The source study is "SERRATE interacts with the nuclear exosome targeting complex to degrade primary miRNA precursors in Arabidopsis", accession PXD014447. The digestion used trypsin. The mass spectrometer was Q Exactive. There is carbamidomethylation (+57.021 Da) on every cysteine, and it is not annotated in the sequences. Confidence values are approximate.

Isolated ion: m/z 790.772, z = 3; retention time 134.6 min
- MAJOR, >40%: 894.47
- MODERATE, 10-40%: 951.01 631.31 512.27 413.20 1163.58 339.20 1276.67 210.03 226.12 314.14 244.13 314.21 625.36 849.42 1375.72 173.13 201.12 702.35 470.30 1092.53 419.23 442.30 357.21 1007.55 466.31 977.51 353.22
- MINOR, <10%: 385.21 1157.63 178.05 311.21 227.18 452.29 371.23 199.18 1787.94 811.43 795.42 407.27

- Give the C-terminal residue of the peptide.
  Lysine, K.

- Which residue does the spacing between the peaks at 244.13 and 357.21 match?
  Peak-to-peak difference 113.08; matches leucine or isoleucine (L/I), residue mass 113.08.

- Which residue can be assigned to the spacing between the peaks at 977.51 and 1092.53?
  They sit 115.02 apart, and that matches aspartate (D) (residue mass 115.03).

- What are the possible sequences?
  GVSLLLPTDVVIADKFAPDANSK [99%]

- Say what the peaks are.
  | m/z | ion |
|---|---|
| 173.13 | internal SL-CO |
| 199.18 | internal LL-CO |
| 201.12 | internal SL |
| 226.12 | b3-H2O |
| 227.18 | internal LL |
| 244.13 | b3 |
| 314.14 | internal PTD |
| 314.21 | internal SLL |
| 339.20 | b4-H2O |
| 357.21 | b4 |
| 413.20 | internal PTDV |
| 419.23 | y4 |
| 442.30 | a5 |
| 452.29 | b5-H2O |
| 470.30 | b5 |
| 512.27 | internal PTDVV |
| 625.36 | internal PTDVVI |
| 631.31 | y6 |
| 702.35 | y7 |
| 795.42 | y15 2+ |
| 849.42 | y8 |
| 894.47 | y17 2+ |
| 951.01 | y18 2+ |
| 977.51 | y9 |
| 1007.55 | y19 2+ |
| 1092.53 | y10 |
| 1163.58 | y11 |
| 1276.67 | y12 |
| 1375.72 | y13 |
| 1787.94 | y17 |

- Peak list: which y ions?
  y4, y6, y7, y8, y9, y10, y11, y12, y13, y15, y17, y18 and y19.

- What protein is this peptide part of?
  Phosphoglycerate kinase 2, chloroplastic (At1g56190, P50318), residues 334 to 356; it is shared, with other genes numbering 3.

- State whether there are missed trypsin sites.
  Count: 1. Location: after K15.

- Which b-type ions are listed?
  b3, b4 and b5.